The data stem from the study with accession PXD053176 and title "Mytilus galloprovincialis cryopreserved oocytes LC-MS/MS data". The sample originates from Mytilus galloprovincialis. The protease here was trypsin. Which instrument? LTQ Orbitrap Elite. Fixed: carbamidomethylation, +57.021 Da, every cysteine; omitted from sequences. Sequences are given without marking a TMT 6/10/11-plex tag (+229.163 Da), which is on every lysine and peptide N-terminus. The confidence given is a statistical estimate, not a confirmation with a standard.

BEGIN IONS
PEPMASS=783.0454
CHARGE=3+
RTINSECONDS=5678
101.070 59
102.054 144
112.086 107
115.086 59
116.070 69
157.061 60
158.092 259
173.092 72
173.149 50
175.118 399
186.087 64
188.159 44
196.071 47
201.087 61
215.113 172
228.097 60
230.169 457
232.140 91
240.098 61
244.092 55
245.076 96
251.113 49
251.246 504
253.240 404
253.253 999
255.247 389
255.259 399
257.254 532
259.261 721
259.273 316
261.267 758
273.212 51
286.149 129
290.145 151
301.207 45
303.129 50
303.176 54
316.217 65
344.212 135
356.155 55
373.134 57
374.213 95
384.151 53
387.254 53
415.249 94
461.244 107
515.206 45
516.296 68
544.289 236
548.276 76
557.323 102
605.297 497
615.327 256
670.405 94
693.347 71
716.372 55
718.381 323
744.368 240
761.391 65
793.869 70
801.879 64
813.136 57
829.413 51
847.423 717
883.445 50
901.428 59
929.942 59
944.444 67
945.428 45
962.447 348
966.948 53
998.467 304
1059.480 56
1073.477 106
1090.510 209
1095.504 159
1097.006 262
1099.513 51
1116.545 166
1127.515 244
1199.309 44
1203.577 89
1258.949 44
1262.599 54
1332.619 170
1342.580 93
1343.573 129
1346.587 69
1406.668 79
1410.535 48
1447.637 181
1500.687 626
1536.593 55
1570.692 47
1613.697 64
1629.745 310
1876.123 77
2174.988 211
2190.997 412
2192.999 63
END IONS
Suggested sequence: NAEAERDELQDEIGSSAAGR (very high, 99%)
Molecular formula: C91[13C]4H156N29[15N]O39 | Error: -4.5 ppm | Bond coverage: 16 of 19 | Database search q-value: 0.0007 | From protein: Myosin heavy chain (MGAL_10B062845, A0A8B6EPW8) | Location: 1230-1249 | Organism: Mytilus galloprovincialis | Measured neutral mass: 2346.114 Da | Order not shown by the fragments: R6-L9
Assigned peaks: y1 +R at 175.12; y2 +G at 232.14; y3 +A at 303.18; y4 +A at 374.21; y5 +S at 461.24; y6 +S at 548.28; y7 +G at 605.30; y8 +I at 718.38; y9 +E at 847.42; y10 +D at 962.45; y11 +Q at 1090.51; y18^2 at 966.95; b1 +N at 344.21; b2 +A at 415.25; b3 +E at 544.29; b4 +A at 615.33; b5 +E at 744.37; b10^2 at 693.35; b12 +DE at 1629.75; y1-NH3 at 158.09; y2-NH3 at 215.11; y3-NH3 at 286.15; y9-H2O at 829.41; y10-H2O at 944.44; y10-NH3 at 945.43; y11-NH3 at 1073.48; y15-NH3^2 at 793.87; b6-NH3 at 883.45; b7-NH3 at 998.47; b8-NH3 at 1127.52; a1 at 316.22; a2 at 387.25; a3 at 516.30; a5 at 716.37; internal AE-CO at 173.09; internal AE at 201.09; internal QD at 244.09; internal DE at 245.08; internal GSSA at 303.13; internal QDE at 373.13; immonium Q at 101.07; immonium E at 102.05; immonium R-NH3 at 112.09; tag ion at 230.17